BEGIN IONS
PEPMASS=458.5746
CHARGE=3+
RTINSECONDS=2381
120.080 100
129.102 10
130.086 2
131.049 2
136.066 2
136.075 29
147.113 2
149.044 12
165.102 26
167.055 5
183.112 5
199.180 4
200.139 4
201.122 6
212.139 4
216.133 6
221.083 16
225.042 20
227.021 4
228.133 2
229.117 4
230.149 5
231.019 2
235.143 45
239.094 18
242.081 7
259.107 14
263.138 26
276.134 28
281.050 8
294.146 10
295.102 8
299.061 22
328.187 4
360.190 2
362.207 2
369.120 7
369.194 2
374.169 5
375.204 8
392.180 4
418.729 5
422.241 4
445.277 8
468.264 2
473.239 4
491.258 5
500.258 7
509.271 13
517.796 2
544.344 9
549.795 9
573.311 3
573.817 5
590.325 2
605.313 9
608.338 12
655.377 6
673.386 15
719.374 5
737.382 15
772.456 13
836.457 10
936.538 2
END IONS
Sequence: FQVYVEVSKM[Oxidation]K
Assignment confidence: very strong, 99%
Other possibilities: none
Mods: oxidation on M10 | Molecular formula: C63H100N14O18S | Calculated mass: 1372.7061 Da | Error: -3.0 ppm | Explained intensity: 69% | Backbone bonds with an ion: 9 of 10 | Protein: N-myc-interactor (NMI, Q13287) | Neutral mass: 1372.702 Da | Order taken from the database: F1-Q2
Assignments: 120.080 is F immonium; 129.102 is y1-H2O; 130.086 is y1-NH3; 136.075 is Y immonium; 147.113 is y1; 200.139 is internal QV-CO; 201.122 is internal VE-CO; 216.133 is internal SK; 228.133 is internal QV; 229.117 is internal VE; 230.149 is y2-CH4SO; 235.143 is internal VY-CO; 259.107 is b2-NH3; 263.138 is internal VY; 276.134 is b2; 294.146 is y2; 328.187 is internal VEV; 360.190 is y6-H2O 2+; 362.207 is internal VYV; 369.194 is y6 2+; 374.169 is internal YVE-H2O; 375.204 is b3; 392.180 is internal YVE; 418.729 is y7 2+; 422.241 is y3; 445.277 is y4-CH4SO; 468.264 is y8-CH4SO 2+; 491.258 is y4-H2O; 500.258 is y8 2+; 509.271 is y4; 517.796 is y9-CH4SO 2+; 544.344 is y5-CH4SO; 549.795 is y9 2+; 590.325 is y5-H2O; 608.338 is y5; 673.386 is y6-CH4SO; 719.374 is y6-H2O; 737.382 is y6; 772.456 is y7-CH4SO; 836.457 is y7

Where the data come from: Derived from Homo sapiens. Proteolysis: trypsin. Tandem mass spectra were obtained by HCD.